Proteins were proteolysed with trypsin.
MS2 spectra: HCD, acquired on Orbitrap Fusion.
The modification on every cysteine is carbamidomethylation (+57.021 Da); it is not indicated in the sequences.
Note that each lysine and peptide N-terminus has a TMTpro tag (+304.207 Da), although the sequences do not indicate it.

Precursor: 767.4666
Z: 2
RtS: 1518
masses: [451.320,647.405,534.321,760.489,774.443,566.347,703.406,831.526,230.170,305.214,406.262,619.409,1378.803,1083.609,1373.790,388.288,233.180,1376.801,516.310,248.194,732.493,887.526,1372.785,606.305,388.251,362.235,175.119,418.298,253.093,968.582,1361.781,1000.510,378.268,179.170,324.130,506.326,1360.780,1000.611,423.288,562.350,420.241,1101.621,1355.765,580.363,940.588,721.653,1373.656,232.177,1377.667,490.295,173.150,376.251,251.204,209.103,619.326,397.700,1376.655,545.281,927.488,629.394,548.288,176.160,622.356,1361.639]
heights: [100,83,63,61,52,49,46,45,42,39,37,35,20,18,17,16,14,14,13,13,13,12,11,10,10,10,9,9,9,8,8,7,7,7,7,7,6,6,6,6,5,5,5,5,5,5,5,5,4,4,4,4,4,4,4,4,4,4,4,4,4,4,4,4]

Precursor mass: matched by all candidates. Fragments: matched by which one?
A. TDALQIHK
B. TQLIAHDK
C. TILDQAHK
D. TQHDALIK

Candidate B. b and y ion matches: 3 for A, 13 for B, 3 for C and 5 for D.

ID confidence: 99%
What each peak is: internal AH = 209.103, internal HD = 253.093, cleaved tag = 305.214, internal AHD = 324.130, a1 = 378.268, b1 = 406.262, y1 = 451.320, a2 = 506.326, b2-H2O = 516.310, b2 = 534.321, y2 = 566.347, a3 = 619.409, b3-H2O = 629.394, b3 = 647.405, y3 = 703.406, a4 = 732.493, b4 = 760.489, y4 = 774.443, b5 = 831.526, y5 = 887.526, a6 = 940.588, b6 = 968.582, y6 = 1000.611, b7 = 1083.609